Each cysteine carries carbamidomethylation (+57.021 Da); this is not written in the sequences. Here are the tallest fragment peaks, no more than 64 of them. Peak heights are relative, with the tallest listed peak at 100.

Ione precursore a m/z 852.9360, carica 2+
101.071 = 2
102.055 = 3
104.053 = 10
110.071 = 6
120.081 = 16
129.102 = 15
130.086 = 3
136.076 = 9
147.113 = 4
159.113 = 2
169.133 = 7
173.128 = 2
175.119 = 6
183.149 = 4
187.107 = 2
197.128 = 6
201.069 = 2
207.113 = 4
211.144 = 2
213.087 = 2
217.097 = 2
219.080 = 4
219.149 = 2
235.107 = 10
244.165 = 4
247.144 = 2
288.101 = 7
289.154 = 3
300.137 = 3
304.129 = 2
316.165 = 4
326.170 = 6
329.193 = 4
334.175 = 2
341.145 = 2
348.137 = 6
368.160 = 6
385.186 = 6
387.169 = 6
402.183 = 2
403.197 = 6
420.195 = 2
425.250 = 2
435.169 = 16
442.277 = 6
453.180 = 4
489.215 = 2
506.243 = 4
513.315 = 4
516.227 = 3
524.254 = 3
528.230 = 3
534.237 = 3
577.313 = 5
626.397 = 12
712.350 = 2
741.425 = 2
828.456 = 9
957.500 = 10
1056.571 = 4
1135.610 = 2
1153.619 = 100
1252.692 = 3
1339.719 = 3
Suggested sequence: FSMSVPVESDIAPVAR
Probability correct: 0.99
Modifications: none
Elemental formula: C75H121N19O24S
Theoretical neutral mass: 1703.8553 Da
Intensity explained: 69%
Backbone bonds with an ion: 12 of 15
Protein match: Alpha-2-macroglobulin (A2M, Q7SIH1)
Protein positions: 524-539
Species: Bos taurus
Specificity: one end was not made by the enzyme
Residues the ladder does not order: F1-S2, P13-A15
Ions assigned: 175.119 (y1+); 442.277 (y4+); 513.315 (y5+); 626.397 (y6+); 741.425 (y7+); 828.456 (y8+); 957.500 (y9+); 1056.571 (y10+); 1153.619 (y11+); 577.313 (y11++); 1252.692 (y12+); 1339.719 (y13+); 235.107 (b2+); 453.180 (b4+); 425.250 (y4-NH3+); 1135.610 (y11-H2O+); 217.097 (b2-H2O+); 348.137 (b3-H2O+); 435.169 (b4-H2O+); 534.237 (b5-H2O+); 207.113 (a2+); 159.113 (SV-CO internal); 169.133 (VP-CO internal); 187.107 (SV internal); 197.128 (VP internal); 201.069 (SM-H2O internal); 219.080 (SM internal); 326.170 (PVE internal); 528.230 (PVESD internal); 102.055 (imm E); 104.053 (imm M); 120.081 (imm F)

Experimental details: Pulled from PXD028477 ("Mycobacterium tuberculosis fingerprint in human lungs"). The study covers Homo sapiens and Mycobacterium tuberculosis H37Rv. The protease used was trypsin. Source instrument: Q Exactive HF-X.